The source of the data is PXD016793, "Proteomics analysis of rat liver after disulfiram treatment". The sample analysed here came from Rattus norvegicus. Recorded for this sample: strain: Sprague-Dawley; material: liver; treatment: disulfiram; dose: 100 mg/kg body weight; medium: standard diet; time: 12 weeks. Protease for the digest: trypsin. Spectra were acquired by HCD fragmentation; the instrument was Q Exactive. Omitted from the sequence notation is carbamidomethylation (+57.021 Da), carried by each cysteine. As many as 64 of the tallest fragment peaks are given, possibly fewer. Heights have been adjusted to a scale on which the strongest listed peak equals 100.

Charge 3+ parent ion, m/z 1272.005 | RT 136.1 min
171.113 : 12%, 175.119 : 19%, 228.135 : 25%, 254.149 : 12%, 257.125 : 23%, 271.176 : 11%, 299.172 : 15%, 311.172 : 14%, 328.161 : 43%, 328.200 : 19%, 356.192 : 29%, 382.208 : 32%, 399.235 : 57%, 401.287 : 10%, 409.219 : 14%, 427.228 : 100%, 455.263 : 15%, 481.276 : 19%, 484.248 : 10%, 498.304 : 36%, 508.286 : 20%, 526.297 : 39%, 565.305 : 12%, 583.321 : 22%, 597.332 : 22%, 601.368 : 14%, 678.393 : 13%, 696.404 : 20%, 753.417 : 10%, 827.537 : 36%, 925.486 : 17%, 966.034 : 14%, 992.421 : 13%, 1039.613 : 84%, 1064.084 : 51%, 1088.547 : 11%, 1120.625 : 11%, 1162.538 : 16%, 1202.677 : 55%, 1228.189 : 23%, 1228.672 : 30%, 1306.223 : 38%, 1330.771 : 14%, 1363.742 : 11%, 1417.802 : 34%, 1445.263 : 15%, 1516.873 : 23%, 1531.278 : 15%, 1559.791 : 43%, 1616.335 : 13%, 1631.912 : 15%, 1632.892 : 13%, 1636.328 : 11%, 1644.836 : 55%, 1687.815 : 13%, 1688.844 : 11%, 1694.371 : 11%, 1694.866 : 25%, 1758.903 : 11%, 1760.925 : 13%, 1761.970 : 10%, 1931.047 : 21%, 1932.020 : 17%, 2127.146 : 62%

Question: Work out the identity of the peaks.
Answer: 175.119 [y1]; 401.287 [y3]; 601.368 [y5]; 827.537 [y7]; 1039.613 [y9]; 1202.677 [y10]; 1330.771 [y11]; 1417.802 [y12]; 1516.873 [y13]; 1631.912 [y14]; 1760.925 [y15]; 1931.047 [y17]; 966.034 [y17 2+]; 2127.146 [y19]; 1064.084 [y19 2+]; 1120.625 [y20 2+]; 1228.189 [y22 2+]; 1306.223 [y24 2+]; 1363.742 [y25 2+]; 1445.263 [y26 2+]; 1531.278 [y28 2+]; 1559.791 [y29 2+]; 1616.335 [y30 2+]; 1644.836 [y31 2+]; 1694.371 [y32 2+]; 171.113 [b2]; 228.135 [b3]; 299.172 [b4]; 356.192 [b5]; 427.228 [b6]; 526.297 [b7]; 583.321 [b8]; 696.404 [b9]; 753.417 [b10]; 925.486 [b12]; 1088.547 [b13]; 1687.815 [b19]; 271.176 [y2-NH3]; 1636.328 [y31-NH3 2+]; 409.219 [b6-H2O]; 508.286 [b7-H2O]; 565.305 [b8-H2O]; 678.393 [b9-H2O]; 328.200 [a5]; 399.235 [a6]; 498.304 [a7]; 254.149 [internal PVG]; 257.125 [internal AGAG]; 1694.866 [y32 2+ isotope]

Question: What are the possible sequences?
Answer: VAGAGAVGLGGDYDGVTNLPVGLEDVSKYPDLIAELLR
Confidence: 99%
Next best: nothing close

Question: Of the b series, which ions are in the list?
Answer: b2, b3, b4, b5, b6, b7, b8, b9, b10, b12, b13 and b19.

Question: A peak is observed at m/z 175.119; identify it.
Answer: The peak at m/z 175.119 comes from y1, that is, the last residue (R), charge 1+.

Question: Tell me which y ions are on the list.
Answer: y1, y3, y5, y7, y9, y10, y11, y12, y13, y14, y15, y17, y19, y20, y22, y24, y25, y26, y28, y29, y30, y31 and y32.

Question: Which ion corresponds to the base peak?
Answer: The identity of the m/z 427.228 peak is b6: the first 6 residues (VAGAGA), charge 1+.